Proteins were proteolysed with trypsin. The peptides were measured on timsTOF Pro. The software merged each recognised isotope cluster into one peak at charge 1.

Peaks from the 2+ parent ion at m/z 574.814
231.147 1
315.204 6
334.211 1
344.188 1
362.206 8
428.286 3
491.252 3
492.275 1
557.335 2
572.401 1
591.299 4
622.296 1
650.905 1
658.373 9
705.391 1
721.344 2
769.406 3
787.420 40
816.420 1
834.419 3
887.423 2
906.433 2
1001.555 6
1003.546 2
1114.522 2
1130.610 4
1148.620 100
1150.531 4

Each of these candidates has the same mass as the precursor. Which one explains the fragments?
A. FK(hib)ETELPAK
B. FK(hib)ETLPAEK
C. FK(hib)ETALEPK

It's A: FK(hib)ETELPAK. How many b and y ions does each candidate match? 10 for A, 7 for B and 6 for C.

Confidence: probable, 90%
Fragment annotation: 315.204 y3 +PAK; 428.286 y4 +L; 557.335 y5 +E; 658.373 y6 +T; 787.420 y7 +E; 1001.555 y8 +K(hib); 362.206 b2 +FK(hib); 491.252 b3 +E; 721.344 b5 +TE; 834.419 b6 +L; 769.406 y7-H2O; 492.275 y8-H2O^2; 816.420 b6-H2O; 334.211 a2; 1148.620 precursor